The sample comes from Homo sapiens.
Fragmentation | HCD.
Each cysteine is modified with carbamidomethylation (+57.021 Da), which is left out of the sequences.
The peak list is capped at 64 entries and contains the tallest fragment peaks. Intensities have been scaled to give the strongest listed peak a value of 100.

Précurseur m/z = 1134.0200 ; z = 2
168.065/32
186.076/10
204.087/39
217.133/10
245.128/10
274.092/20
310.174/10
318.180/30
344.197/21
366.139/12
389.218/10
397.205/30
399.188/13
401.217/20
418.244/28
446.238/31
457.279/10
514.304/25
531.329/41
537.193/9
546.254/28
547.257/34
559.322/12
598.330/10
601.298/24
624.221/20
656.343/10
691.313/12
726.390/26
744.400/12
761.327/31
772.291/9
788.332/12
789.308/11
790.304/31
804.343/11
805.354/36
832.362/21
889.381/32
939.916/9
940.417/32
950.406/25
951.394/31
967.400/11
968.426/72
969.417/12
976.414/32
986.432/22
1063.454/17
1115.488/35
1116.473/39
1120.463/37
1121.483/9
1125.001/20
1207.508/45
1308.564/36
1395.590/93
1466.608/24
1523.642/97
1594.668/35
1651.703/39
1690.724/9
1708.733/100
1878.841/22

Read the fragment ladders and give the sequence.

The precursor ion (m/z 1134.0200, charge 2+) has a neutral mass of 2266.025 Da.

Take water plus a proton (19.018) as the start and read the y series from the C-terminus:
y2 310.174: +291.156 = a gap, perhaps K + Y
y3 397.205: +87.031 = S
y5 601.298: +204.093 = a gap, perhaps F + G
y6 761.327: +160.029 = C(+57.02)
y7 832.362: +71.035 = A
y8 889.381: +57.019 = G
y9 976.414: +87.033 = S
y10 1063.454: +87.040 = S
y11 1120.463: +57.009 = G
y12 1207.508: +87.045 = S
y13 1308.564: +101.056 = T
y14 1395.590: +87.026 = S
y15 1466.608: +71.018 = A
y16 1523.642: +57.034 = G
y17 1594.668: +71.026 = A
y18 1651.703: +57.035 = G
y19 1708.733: +57.030 = G
y21 1878.841: +170.108 = a gap, perhaps A + V, or G + L/I
Delta mass, final y ion to intact peptide (MH+): 388.19 = residues left unassigned

b ladder, read from the N-terminal end, beginning with a proton (1.007):
b? 318.180: +317.173 = residues left unassigned
b? 389.218: +71.038 = A
b? 446.238: +57.020 = G
b? 559.322: +113.084 = L/I
b? 744.400: +185.078 = a gap, perhaps A + N, or G + Q

What the steps support is <317.173>AGLGGAGASTSGSSGAC<204.093>S<291.156>; they leave the rest open. L = Leu or Ile.

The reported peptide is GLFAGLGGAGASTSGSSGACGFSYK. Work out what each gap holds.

Gap 317.173 -> GLF (317.174)
Gap 204.093 -> GF (204.090)
Gap 291.156 -> YK (291.158)
Calculated mass 2266.032 Da; observed 2266.025 Da.

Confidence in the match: highly likely, 90%
Ion assignments:
ion	m/z
y19	1708.733
y16	1523.642
y14	1395.590
y12	1207.508
a6	531.329
y18	1651.703
y11	1120.463
y13	1308.564
y17	1594.668
y8	889.381
y9	976.414
y6	761.327
b5	446.238
b3	318.180
y3	397.205
a5	418.244
b9-H2O	726.390
y5	601.298
y15	1466.608
y21	1878.841
y7	832.362
precursor-H2O^2	1125.001
y10	1063.454
b6	559.322
b9	744.400
y2	310.174
b4	389.218
b7-H2O	598.330
y19-H2O	1690.724
y21^2	939.916